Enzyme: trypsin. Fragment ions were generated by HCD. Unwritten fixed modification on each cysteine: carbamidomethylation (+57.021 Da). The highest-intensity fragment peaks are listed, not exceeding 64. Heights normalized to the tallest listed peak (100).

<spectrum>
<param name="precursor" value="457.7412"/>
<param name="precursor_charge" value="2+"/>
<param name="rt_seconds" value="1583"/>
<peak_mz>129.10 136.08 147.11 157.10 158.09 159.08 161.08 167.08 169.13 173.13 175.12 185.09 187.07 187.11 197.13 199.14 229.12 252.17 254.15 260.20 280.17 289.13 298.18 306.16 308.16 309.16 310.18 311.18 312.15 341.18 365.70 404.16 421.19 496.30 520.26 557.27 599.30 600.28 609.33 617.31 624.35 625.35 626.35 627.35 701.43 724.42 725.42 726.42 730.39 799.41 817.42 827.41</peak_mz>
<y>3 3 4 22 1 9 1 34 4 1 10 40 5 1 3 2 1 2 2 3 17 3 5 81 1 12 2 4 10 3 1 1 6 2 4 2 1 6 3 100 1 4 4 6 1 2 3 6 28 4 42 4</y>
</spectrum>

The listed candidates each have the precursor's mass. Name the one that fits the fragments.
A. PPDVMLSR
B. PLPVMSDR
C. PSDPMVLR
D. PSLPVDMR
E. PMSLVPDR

The answer is D.

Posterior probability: 0.99
Matched peaks:
a2	157.10
y1-NH3	158.09
b2-H2O	167.08
PV-CO internal	169.13
y1	175.12
b2	185.09
PV internal	197.13
b3-H2O	280.17
y2-NH3	289.13
b3	298.18
y2	306.16
y5²⁺	309.16
PVD internal	312.15
y6²⁺	365.70
y3-NH3	404.16
y3	421.19
y4	520.26
y5-H2O	599.30
y5-NH3	600.28
b6	609.33
y5	617.31
y6	730.39
y7-H2O	799.41
y7	817.42